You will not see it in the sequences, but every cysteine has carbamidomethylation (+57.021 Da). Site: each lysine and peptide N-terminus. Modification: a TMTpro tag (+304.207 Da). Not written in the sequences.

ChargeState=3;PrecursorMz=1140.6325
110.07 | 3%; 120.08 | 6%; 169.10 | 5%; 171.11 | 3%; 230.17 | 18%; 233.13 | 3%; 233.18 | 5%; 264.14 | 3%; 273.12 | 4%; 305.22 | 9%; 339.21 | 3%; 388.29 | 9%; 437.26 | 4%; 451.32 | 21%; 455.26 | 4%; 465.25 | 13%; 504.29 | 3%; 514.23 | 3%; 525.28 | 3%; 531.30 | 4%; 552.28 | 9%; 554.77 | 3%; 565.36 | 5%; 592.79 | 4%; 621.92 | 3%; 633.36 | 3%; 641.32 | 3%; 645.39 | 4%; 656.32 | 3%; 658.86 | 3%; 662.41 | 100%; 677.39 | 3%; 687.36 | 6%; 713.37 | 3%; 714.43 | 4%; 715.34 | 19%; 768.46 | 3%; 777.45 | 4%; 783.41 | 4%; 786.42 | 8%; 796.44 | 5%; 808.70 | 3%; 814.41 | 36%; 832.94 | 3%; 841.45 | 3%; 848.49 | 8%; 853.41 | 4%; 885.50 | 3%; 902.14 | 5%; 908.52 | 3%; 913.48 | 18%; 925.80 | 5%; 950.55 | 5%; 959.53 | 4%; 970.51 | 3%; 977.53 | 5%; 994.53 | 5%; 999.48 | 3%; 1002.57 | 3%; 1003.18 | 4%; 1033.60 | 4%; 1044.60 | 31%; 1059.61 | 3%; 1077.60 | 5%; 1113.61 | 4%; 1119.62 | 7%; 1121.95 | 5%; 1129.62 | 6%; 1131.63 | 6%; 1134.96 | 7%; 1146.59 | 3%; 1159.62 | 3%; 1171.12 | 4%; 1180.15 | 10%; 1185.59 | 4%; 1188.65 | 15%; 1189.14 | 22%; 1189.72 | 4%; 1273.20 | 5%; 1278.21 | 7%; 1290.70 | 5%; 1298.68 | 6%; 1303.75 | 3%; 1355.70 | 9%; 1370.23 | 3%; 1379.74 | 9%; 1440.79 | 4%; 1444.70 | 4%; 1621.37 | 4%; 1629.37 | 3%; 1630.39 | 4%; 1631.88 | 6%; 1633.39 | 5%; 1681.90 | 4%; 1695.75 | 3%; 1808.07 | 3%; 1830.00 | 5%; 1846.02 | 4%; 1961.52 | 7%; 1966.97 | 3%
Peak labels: 451.32 = y1 | 565.36 = y2 | 662.41 = y3 | 777.45 = y4 | 848.49 = y5 | 1044.60 = y7 | 1159.62 = y8 | 1303.75 = y19²⁺ | 465.25 = b1 | 552.28 = b2 | 715.34 = b3 | 814.41 = b4 | 913.48 = b5 | 1185.59 = b8 | 1298.68 = b9 | 1355.70 = b10 | 1681.90 = b13 | 1188.65 = b16²⁺ | 1379.74 = b20²⁺ | 645.39 = y3-NH3 | 1180.15 = b16-NH3²⁺ | 1278.21 = b18-NH3²⁺ | 437.26 = a1 | 786.42 = a4 | 1134.96 = parent-NH3³⁺ | 171.11 = internal GL | 273.12 = internal TNG | 120.08 = imm(F) | 305.22 = cleaved tag
Rank 1: CSYVVTNGLGINVFKDPVADPNK
Confidence: confident
Not ruled out: nothing close
Mods: only the fixed ones; Precursor error: +0.5 ppm; Matched intensity: 54%; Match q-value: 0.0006; Observed mass: 3418.876 Da; Order not shown by the fragments: T6-G8, I11-V13, F14-K15, P17-V18

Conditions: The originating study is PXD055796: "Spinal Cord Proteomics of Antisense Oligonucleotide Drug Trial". Species of origin: Homo sapiens. Experimental condition: run type: fraction series; material: spinal cord tissue; extract: high-pH reversed-phase peptide fraction; fraction: 24. Proteolysis was carried out with trypsin. Acquired on Orbitrap Astral with HCD.